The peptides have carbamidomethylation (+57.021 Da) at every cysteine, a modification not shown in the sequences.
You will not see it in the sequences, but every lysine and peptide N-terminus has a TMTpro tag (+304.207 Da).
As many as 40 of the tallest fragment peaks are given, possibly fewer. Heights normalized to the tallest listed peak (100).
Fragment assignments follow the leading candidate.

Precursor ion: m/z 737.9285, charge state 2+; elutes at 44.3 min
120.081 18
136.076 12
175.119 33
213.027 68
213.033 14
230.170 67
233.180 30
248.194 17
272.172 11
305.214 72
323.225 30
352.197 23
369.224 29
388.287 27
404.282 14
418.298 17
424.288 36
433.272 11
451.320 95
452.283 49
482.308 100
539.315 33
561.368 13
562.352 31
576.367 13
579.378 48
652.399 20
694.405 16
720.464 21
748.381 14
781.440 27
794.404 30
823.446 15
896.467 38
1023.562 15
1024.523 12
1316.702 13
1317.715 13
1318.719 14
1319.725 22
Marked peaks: {"120.081": "imm(F)", "305.214": "cleaved tag", "424.288": "a1", "451.320": "y1", "452.283": "b1", "539.315": "b2", "561.368": "y2-H2O", "562.352": "y2-NH3", "579.378": "y2", "652.399": "b3", "694.405": "y3", "781.440": "b4", "823.446": "y4", "896.467": "b5", "1023.562": "y6", "1024.523": "b6"}
Assignment: FSLEDQK - 90%
Elemental formula: C54[13C]14H109N11[15N]4O20
Calculated mass: 1473.8324 Da
Precursor error: +6.8 ppm
Matched intensity: 46%
Bond coverage: 6 of 6
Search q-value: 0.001
Precursor neutral mass: 1473.842 Da
Residues the ladder does not order: none

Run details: The origin of the sample is Rattus norvegicus. Conditions of this sample: material: whole brain. Proteins were digested with trypsin. Spectra from Orbitrap Fusion, fragmentation method HCD.